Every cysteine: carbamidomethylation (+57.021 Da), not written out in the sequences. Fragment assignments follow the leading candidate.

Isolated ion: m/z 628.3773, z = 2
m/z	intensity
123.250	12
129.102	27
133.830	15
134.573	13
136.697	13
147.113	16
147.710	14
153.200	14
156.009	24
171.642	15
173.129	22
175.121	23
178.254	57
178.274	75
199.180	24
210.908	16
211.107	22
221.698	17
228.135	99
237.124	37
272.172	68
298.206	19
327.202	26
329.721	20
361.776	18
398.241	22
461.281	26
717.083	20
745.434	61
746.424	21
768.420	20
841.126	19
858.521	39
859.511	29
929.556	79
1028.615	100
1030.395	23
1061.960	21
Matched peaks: y1 (175.121), y4 (461.281), y7 (745.434), y8 (858.521), y9 (929.556), y10 (1028.615), b2 (228.135), b3 (327.202), b4 (398.241), b2-NH3 (211.107)
Leading candidate: VQVALGNIASKR [0.99]
Modifications: none | Elemental formula: C54H98N18O16 | Explained intensity: 42% | Cleavages seen: 6 of 11 | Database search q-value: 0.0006 | Protein: Dynactin subunit 3 (Dctn3, Q9Z0Y1) | Protein positions: 40-51 | Taxon: Mus musculus | Observed mass: 1254.740 Da | Order not shown by the fragments: V1-Q2, G6-I8, A9-K11

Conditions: Sample species: Mus musculus. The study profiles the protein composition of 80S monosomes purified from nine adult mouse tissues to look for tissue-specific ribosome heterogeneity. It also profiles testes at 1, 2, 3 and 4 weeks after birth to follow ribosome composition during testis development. Sample details: material: testis; time: adult; extract: 80S ribosome (monosome) proteins. Digestion: trypsin. Instrument = Orbitrap Fusion Lumos; fragmentation = HCD.